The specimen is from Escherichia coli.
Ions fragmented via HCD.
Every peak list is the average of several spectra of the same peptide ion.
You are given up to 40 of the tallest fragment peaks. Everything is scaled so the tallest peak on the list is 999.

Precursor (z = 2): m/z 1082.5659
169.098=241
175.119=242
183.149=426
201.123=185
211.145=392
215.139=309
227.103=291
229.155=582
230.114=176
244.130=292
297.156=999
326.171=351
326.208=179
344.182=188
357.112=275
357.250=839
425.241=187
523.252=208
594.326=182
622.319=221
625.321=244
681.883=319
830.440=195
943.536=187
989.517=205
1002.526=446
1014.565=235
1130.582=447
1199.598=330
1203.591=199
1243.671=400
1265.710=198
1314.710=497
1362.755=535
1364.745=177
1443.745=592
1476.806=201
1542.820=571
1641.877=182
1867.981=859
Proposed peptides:
* PAQPEVVEALQSALNALEER: 99%
Mods: none
Chemical formula: C93H154N26O33
Share of listed intensity explained: 53%
Source protein: Miniconductance mechanosensitive channel MscM (mscM, P39285)
Protein's organism: Escherichia coli
Stretches of unproven order: P1-A2, P4-E5, S12-E19
Labelled peaks:
169.098=241 b2
175.119=242 y1
183.149=426 unknown
201.123=185 unknown
211.145=392 unknown
215.139=309 unknown
227.103=291 PE internal
229.155=582 unknown
230.114=176 unknown
244.130=292 unknown
297.156=999 b3
326.171=351 PEV internal
326.208=179 unknown
344.182=188 unknown
357.112=275 unknown
357.250=839 unknown
425.241=187 PEVV internal
523.252=208 b5
594.326=182 a6
622.319=221 b6
625.321=244 PEVVEA internal
681.883=319 unknown
830.440=195 unknown
943.536=187 unknown
989.517=205 y18-H2O 2+
1002.526=446 y9
1014.565=235 unknown
1130.582=447 y10
1199.598=330 unknown
1203.591=199 unknown
1243.671=400 y11
1265.710=198 unknown
1314.710=497 y12
1362.755=535 unknown
1364.745=177 unknown
1443.745=592 y13
1476.806=201 unknown
1542.820=571 y14
1641.877=182 y15
1867.981=859 y17